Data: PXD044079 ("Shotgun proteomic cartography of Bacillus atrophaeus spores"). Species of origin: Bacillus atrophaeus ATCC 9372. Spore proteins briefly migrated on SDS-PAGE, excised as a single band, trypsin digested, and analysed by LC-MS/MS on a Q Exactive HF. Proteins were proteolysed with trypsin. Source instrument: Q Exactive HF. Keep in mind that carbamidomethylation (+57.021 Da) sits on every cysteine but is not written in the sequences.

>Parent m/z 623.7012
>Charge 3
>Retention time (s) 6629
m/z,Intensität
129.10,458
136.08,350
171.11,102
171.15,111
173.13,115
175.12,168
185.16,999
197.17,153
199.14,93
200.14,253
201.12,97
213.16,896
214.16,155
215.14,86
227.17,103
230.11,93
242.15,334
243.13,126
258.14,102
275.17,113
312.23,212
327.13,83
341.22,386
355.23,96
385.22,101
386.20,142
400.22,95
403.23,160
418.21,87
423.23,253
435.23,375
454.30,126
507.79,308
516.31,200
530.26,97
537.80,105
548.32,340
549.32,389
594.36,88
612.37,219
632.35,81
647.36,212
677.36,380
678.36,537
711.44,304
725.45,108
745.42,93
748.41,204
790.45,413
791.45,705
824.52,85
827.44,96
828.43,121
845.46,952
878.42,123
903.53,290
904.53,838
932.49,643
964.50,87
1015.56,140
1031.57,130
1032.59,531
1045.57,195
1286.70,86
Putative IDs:
  VLVVATGALLSPTMIQQK (prob. 0.99)
PTMs: none
Molecular formula: C84H149N21O24S
Monoisotopic mass: 1868.0805 Da
Precursor mass error: +0.7 ppm
Share of listed intensity explained: 44%
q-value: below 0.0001
Protein: Stage V sporulation protein AD (BATR1942_09985, A0ABM5LYG5)
Position in protein: 302-319
Taxon: Bacillus atrophaeus
Observed mass: 1868.082 Da
Residues whose order the peaks leave open: V1-L2, V4-A8, Q17-K18
Peak annotations: y1-H2O = 129.10; a2 = 185.16; b2 = 213.16; b2 M+1 = 214.16; int ATG = 230.11; int GAL = 242.15; y2-NH3 = 258.14; y2 = 275.17; b3 = 312.23; int GALL = 355.23; y3-H2O = 385.22; y3-NH3 = 386.20; y3 = 403.23; y7²⁺ = 423.23; y4 = 516.31; y5 = 647.36; b8 = 711.44; y6 = 748.41; b9 = 824.52; y7-H2O = 827.44; y7-NH3 = 828.43; y7 = 845.46; y8 = 932.49; y9 = 1045.57
Likely interfering peptide: VLQLLELPYR [z=2] - y1 = 175.12; b3 = 341.22; y3 = 435.23; y4 = 548.32; y5 = 677.36; y6 = 790.45; y7 = 903.53